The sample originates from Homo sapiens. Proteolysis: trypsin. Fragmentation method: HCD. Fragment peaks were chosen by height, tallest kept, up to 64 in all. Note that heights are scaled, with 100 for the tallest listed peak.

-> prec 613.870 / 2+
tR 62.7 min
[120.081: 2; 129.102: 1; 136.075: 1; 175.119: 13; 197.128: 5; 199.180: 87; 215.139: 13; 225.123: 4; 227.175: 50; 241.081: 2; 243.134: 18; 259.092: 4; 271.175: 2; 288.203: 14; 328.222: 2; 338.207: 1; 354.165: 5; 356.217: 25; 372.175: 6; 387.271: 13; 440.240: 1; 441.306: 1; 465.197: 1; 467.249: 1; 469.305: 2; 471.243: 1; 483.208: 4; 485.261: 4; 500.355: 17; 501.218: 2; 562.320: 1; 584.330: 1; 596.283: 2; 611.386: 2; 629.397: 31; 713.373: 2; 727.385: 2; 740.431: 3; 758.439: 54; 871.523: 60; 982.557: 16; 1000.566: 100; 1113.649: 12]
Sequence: LLELQ(+0.98)ELVLR
How sure: 99%
Modifications: deamidation on Q5
Formula: C56H99N13O17
Theoretical neutral mass: 1225.7282 Da
Backbone bonds with an ion: 9 of 9
Protein's organism: Homo sapiens
Precursor neutral mass: 1225.725 Da
Order taken from the database: none
Fragment annotation:
[120.081: 2 [unassigned]; 129.102: 1 [unassigned]; 136.075: 1 [unassigned]; 175.119: 13 [y1]; 197.128: 5 [unassigned]; 199.180: 87 [a2]; 215.139: 13 [internal LE-CO]; 225.123: 4 [internal LE-H2O]; 227.175: 50 [b2]; 241.081: 2 [internal Q(+0.98)E-H2O]; 243.134: 18 [internal LE]; 259.092: 4 [internal Q(+0.98)E]; 271.175: 2 [y2-NH3]; 288.203: 14 [y2]; 328.222: 2 [a3]; 338.207: 1 [b3-H2O]; 354.165: 5 [internal ELQ(+0.98)-H2O]; 356.217: 25 [b3]; 372.175: 6 [internal ELQ(+0.98)]; 387.271: 13 [y3]; 440.240: 1 [unassigned]; 441.306: 1 [a4]; 465.197: 1 [unassigned]; 467.249: 1 [unassigned]; 469.305: 2 [b4]; 471.243: 1 [internal Q(+0.98)ELV]; 483.208: 4 [unassigned]; 485.261: 4 [internal LELQ(+0.98)]; 500.355: 17 [y4]; 501.218: 2 [internal ELQ(+0.98)E]; 562.320: 1 [unassigned]; 584.330: 1 [unassigned]; 596.283: 2 [unassigned]; 611.386: 2 [y5-H2O]; 629.397: 31 [y5]; 713.373: 2 [unassigned]; 727.385: 2 [b6]; 740.431: 3 [y6-H2O]; 758.439: 54 [y6]; 871.523: 60 [y7]; 982.557: 16 [y8-H2O]; 1000.566: 100 [y8]; 1113.649: 12 [y9]]